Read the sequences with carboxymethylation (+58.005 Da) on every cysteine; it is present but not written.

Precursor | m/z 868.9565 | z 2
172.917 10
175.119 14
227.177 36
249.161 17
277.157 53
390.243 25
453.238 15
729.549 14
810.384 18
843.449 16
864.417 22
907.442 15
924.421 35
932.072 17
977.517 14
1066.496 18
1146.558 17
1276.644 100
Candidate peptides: {"LYLAPLTTCGNLPFR": 0.90}
Modified residues: only the fixed ones
Theoretical neutral mass: 1735.8967 Da
Precursor mass error: +1.0 ppm
Intensity explained: 54%
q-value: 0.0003
Protein: tRNA-dihydrouridine(47) synthase [NAD(P)(+)]-like (Dus3l, Q91XI1)
Precursor neutral mass: 1735.898 Da
Order not fixed by the main ion series: L1-Y2, P5-L6, C9-F14
Fragment assignments: 175.119: y1+ | 249.161: a2+ | 277.157: b2+ | 390.243: b3+ | 864.417: y7+ | 1066.496: y9+ | 1276.644: y11+

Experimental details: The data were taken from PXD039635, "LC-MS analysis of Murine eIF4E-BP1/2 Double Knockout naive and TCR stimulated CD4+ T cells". Source organism: Mus musculus. The sample: material: CD4+ T cells. The sample was digested using trypsin. MS/MS acquired on Orbitrap Fusion.